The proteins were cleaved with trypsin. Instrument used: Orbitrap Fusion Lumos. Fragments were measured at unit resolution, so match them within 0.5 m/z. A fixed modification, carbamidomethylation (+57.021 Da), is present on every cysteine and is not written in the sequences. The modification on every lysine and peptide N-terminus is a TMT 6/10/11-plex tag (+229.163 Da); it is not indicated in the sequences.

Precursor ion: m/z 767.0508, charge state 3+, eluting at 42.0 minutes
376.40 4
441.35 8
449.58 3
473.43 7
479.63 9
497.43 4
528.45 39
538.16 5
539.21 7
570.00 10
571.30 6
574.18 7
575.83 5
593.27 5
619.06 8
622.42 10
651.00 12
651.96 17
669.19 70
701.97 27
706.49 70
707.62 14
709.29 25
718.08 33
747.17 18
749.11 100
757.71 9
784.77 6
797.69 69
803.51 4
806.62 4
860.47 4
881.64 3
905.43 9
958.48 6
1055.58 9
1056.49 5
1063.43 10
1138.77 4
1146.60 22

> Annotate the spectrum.
538.16 y4, 958.48 y8, 1055.58 y9, 528.45 y9²⁺, 619.06 y10²⁺, 749.11 y12²⁺, 797.69 y13²⁺, 593.27 b3, 706.49 b4, 803.51 b5, 1063.43 b7, 881.64 b13²⁺, 860.47 y8-H3PO4, 570.00 y10-H3PO4²⁺, 1146.60 b8-H3PO4, 622.42 b9-H3PO4²⁺, 479.63 y8²⁺ or y9-H3PO4²⁺, 651.00 y5 or y11-H3PO4²⁺, 707.62 b4 13C, 1056.49 y9 13C

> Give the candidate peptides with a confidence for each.
SFELPPYT(+79.97)PPPILS(+79.97)PVR 98%

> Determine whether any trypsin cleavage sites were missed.
No site was missed.